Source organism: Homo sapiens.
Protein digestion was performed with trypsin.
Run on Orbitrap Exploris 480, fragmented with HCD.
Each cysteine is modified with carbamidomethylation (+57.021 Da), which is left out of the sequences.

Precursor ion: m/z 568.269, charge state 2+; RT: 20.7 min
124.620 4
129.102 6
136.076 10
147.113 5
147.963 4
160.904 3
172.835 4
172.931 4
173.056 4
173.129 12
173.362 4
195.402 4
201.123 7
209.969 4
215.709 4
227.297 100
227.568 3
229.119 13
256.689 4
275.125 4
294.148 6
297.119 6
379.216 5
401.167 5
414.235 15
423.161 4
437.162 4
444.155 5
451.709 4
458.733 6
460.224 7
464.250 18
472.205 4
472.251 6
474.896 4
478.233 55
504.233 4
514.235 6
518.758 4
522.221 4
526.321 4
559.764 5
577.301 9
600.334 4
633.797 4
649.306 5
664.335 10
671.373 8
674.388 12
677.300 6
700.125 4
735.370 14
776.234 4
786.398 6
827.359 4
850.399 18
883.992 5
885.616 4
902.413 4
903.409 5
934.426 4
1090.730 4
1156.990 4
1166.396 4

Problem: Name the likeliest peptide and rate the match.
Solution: GDLDASVPSM[+15.9949]K (0.99)

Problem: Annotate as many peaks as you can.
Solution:
147.11  y1 +K
294.15  y2 +M[+15.9949]
478.23  y4 +PS
577.30  y5 +V
664.34  y6 +S
735.37  y7 +A
850.40  y8 +D
173.06  b2 +GD
401.17  b4 +LD
472.21  b5 +A
129.10  y1-18
414.24  y4-64
460.22  y4-18
600.33  y6-64
671.37  y7-64
786.40  y8-64

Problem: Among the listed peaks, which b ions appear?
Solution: b2, b4 and b5.

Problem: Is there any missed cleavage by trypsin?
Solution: None present.

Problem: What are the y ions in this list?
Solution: y1, y2, y4, y5, y6, y7 and y8.